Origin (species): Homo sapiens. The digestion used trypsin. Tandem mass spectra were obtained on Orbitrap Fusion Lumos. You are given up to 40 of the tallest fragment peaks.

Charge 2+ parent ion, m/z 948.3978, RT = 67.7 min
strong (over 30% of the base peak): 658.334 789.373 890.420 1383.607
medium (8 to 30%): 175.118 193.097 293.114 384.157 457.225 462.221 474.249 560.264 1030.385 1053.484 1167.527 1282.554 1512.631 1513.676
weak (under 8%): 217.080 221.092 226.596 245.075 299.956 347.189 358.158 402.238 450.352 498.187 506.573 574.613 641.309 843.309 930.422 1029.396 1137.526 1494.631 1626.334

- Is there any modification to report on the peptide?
  No reportable modification.

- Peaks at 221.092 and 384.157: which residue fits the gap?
  Spacing 163.065 -> tyrosine (Y), residue mass 163.063.

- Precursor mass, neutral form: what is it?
  Subtract 1.00728 from the m/z and multiply the result by 2: 1894.781 Da.

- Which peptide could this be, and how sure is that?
  GYYETDNYTMPSPAMR
Reliability: very strong

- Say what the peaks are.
  175.118 (y(1)); 474.249 (y(4)); 658.334 (y(6)); 789.373 (y(7)); 890.420 (y(8)); 1053.484 (y(9)); 1167.527 (y(10)); 1282.554 (y(11)); 1383.607 (y(12)); 1512.631 (y(13)); 221.092 (b(2)); 384.157 (b(3)); 843.309 (b(7)); 457.225 (y(4)-17); 641.309 (y(6)-17); 1494.631 (y(13)-18); 193.097 (a(2)); 217.080 (int(TD)); 293.114 (int(YE))

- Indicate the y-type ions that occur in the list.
  y1, y4, y6, y7, y8, y9, y10, y11, y12 and y13.

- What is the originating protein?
  Fatty-acid amide hydrolase 1 (FAAH, O00519), residues 328 to 343.

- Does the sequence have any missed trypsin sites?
  The peptide contains none.